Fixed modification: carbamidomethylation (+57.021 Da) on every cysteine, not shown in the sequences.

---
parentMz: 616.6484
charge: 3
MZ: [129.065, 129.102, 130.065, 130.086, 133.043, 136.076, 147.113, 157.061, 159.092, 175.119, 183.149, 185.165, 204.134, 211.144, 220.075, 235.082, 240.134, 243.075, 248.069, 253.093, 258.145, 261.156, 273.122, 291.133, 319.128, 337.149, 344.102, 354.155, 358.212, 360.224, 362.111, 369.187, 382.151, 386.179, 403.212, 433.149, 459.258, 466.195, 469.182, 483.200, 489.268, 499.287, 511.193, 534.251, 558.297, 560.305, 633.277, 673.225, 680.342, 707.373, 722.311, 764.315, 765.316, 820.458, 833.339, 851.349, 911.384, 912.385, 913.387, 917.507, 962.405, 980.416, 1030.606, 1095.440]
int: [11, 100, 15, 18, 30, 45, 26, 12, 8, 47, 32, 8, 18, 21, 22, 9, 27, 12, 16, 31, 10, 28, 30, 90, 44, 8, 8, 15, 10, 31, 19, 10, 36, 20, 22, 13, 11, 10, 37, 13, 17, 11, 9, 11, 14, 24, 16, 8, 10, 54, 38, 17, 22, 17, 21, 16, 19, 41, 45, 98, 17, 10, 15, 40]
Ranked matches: {"CSNAGAEKLPLFAEVGGK": "99%"}
Intensity explained: 37%
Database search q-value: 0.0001
Protein: Translocon-associated protein subunit delta (AaeL_AAEL013320, A0A1S4FZ58)
Protein's organism: Aedes aegypti
Measured neutral mass: 1846.923 Da
Identified fragments: {"y1-H2O": 129.102, "y1-NH3": 130.086, "a1": 133.043, "y1": 147.113, "y2": 204.134, "a2": 220.075, "b2": 248.069, "y3": 261.156, "b3-H2O": 344.102, "internal PLF": 358.212, "y4": 360.224, "b3": 362.111, "b4": 433.149, "y9^2": 459.258, "y5": 489.268, "y6": 560.305, "b7-NH3": 673.225, "b13^2": 680.342, "y7": 707.373, "y8": 820.458, "y9": 917.507}

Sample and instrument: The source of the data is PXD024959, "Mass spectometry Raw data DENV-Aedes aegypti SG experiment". Species listed for the study: Aedes aegypti and Dengue virus. Enzymatic digestion was performed using trypsin.